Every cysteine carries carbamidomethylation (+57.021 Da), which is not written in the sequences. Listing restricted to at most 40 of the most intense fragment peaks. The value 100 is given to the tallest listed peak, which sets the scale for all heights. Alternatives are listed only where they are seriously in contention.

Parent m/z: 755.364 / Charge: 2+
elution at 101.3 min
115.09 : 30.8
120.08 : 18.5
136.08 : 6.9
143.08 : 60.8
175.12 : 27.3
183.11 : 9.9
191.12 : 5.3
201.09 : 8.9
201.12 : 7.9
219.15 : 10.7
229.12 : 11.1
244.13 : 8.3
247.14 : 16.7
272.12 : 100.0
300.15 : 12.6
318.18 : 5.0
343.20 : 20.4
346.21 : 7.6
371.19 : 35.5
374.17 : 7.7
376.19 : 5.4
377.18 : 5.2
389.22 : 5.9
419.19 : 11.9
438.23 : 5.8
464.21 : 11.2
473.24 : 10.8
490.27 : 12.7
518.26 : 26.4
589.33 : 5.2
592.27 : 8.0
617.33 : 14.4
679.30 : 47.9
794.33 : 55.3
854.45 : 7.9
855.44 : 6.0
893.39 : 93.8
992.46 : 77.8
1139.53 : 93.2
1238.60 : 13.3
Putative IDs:
  AAEVFVVDSQSSDR 0.99
Mods: none | Molecular formula: C63H100N18O25 | Bond coverage: 11 of 13 | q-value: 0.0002 | Residues the ladder does not order: S12-D13
Marked peaks: 175.12 [y1] | 377.18 [y3] | 464.21 [y4] | 592.27 [y5] | 679.30 [y6] | 794.33 [y7] | 893.39 [y8] | 992.46 [y9] | 1139.53 [y10] | 1238.60 [y11] | 143.08 [b2] | 272.12 [b3] | 371.19 [b4] | 518.26 [b5] | 617.33 [b6] | 115.09 [a2] | 244.13 [a3] | 343.20 [a4] | 490.27 [a5] | 589.33 [a6] | 201.09 [internal-AE] | 201.12 [internal-EV-CO] | 219.15 [internal-VF-CO] | 229.12 [internal-EV] | 247.14 [internal-VF] | 300.15 [internal-AEV] | 346.21 [internal-VFV] | 376.19 [internal-EVF] | 120.08 [Imm-F]

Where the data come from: Sample origin: Phormidium sp. OSCR. Experimental condition: material: cell pellet; treatment: 13C-bicarbonate (2% 13C); setting: stirred photobioreactor, 16:8 h light:dark. Peptides were generated by digestion with trypsin. Instrument: Q Exactive, HCD.